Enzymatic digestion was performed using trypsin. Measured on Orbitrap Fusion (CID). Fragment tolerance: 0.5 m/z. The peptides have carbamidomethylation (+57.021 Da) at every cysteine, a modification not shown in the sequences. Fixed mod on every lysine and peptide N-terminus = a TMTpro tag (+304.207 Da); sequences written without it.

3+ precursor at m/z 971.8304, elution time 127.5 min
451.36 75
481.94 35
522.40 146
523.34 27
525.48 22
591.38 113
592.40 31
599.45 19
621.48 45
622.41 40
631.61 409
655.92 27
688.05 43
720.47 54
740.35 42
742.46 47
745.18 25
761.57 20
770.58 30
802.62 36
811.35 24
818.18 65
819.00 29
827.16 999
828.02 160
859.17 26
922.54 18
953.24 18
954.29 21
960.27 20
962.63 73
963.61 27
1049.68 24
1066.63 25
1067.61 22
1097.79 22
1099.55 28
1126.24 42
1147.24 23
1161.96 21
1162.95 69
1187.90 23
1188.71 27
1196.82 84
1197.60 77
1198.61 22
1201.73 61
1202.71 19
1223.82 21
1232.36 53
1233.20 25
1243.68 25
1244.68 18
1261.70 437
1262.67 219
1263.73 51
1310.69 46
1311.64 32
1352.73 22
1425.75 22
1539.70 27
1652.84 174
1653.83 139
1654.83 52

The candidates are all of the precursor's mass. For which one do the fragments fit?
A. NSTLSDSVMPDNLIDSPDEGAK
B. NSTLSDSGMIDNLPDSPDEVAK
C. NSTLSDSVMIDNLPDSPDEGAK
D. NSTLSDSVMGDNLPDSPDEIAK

B

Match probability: 0.99
Annotated peaks: y1 at 451.36 | y6^2 at 481.94 | y2 at 522.40 | y2 isotope at 523.34 | y7^2 at 525.48 | y3 at 621.48 | y9^2 at 631.61 | y10^2 at 688.05 | b4 at 720.47 | y11^2 at 745.18 | b12^2 at 770.58 | y12^2 at 802.62 | b13^2 at 827.16 | y13^2 at 859.17 | b6 at 922.54 | y6 at 962.63 | y6 isotope at 963.61 | y7 at 1049.68 | b8 at 1066.63 | y18^2 at 1097.79 | b19^2 at 1147.24 | b20^2 at 1196.82 | y9-H2O at 1243.68 | y9 at 1261.70 | y9 isotope at 1262.67 | b10 at 1310.69 | b10 isotope at 1311.64 | b11 at 1425.75 | b12 at 1539.70 | b13 at 1652.84 | b13 isotope at 1653.83